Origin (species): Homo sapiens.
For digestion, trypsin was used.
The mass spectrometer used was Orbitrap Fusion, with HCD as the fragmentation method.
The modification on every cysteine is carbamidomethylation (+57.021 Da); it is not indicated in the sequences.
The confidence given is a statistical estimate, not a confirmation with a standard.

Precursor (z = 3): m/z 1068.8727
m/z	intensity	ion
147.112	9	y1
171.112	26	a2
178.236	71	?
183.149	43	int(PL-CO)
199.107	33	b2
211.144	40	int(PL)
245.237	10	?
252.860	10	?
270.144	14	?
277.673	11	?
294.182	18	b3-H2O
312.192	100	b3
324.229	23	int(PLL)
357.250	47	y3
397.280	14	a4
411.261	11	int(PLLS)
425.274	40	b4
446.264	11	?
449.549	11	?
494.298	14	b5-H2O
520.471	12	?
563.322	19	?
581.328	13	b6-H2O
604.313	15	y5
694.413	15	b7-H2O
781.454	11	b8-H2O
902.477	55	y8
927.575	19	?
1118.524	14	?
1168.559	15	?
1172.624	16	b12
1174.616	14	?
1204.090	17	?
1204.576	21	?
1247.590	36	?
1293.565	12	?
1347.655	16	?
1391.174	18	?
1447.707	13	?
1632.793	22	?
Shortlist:
1. TPLLSSLSATSNNSTVACIDRNGLQSCPIK	very likely, 90%
Molecular formula: C132H226N40O48S2
Backbone bonds with an ion: 8 of 29
Protein: Epidermal growth factor receptor (EGFR, P00533)
Species: Homo sapiens
Observed mass: 3203.596 Da